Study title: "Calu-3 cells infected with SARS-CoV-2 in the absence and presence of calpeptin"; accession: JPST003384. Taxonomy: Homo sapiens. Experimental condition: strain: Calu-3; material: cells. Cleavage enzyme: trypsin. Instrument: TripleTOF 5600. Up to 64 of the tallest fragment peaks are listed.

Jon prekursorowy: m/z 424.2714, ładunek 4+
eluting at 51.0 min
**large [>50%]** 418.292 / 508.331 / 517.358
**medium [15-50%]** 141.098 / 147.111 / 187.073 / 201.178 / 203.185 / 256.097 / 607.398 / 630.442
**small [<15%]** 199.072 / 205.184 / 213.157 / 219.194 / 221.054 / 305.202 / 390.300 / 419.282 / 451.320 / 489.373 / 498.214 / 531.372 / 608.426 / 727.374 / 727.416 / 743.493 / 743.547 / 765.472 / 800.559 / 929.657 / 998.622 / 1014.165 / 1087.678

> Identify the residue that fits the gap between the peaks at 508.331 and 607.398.
Gap 99.067: valine (V), residue mass 99.068.

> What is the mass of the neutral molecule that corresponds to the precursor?
First m/z − 1.00728, then × 4: 1693.056 Da.

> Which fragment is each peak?
451.320 -> y1 +K(+304.21) | 508.331 -> y2 +G | 607.398 -> y3 +V | 765.472 -> y5 +SA | 418.292 -> b1 +(+304.21)-L | 517.358 -> b2 +V | 630.442 -> b3 +L | 743.547 -> b4 +L | 800.559 -> b5 +G | 1087.678 -> b8 +ESA | 998.622 -> b7-H2O | 390.300 -> a1 | 489.373 -> a2 | 213.157 -> VL internal

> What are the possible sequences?
(+304.21)-LVLLGESAVGK(+304.21) (0.99)